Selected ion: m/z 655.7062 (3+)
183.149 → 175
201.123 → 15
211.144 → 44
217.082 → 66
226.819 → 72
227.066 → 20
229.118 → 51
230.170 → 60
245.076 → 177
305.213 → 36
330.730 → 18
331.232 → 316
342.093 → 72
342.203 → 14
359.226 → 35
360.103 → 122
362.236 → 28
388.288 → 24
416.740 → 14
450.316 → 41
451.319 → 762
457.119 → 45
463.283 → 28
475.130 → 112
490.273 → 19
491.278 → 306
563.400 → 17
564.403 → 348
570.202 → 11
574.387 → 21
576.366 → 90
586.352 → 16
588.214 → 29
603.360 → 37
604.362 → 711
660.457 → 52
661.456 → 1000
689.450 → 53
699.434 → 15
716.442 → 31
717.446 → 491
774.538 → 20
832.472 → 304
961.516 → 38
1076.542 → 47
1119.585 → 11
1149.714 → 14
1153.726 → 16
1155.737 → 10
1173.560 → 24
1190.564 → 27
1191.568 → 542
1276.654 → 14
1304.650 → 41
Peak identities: int(LP-CO) 183.149, int(ID-CO) 201.123, int(LP) 211.144, int(DE-CO) 217.082, int(DE-H2O) 227.066, int(ID) 229.118, int(DE) 245.076, cleaved tag 305.213, y3²⁺ 331.232, int(DED-H2O) 342.093, int(IID) 342.203, int(DED) 360.103, b1 362.236, y1 451.319, a2 463.283, int(DEDD) 475.130, b2 491.278, y2 564.403, a3 576.366, b3-H2O 586.352, b3 604.362, y3 661.456, a4 689.450, b4-H2O 699.434, b4 717.446, y4 774.538, b5 832.472, b6 961.516, b7 1076.542, b8-H2O 1173.560, b8 1191.568, a9 1276.654, b9 1304.650
Plausible peptides:
* [TMTpro]-GEIIDEDDLPIK[TMTpro] - 99%
PTMs: a TMTpro tag on the N-terminus and a TMTpro tag on K12

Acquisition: Proteolysis was carried out with trypsin. Instrument = Orbitrap Fusion Lumos.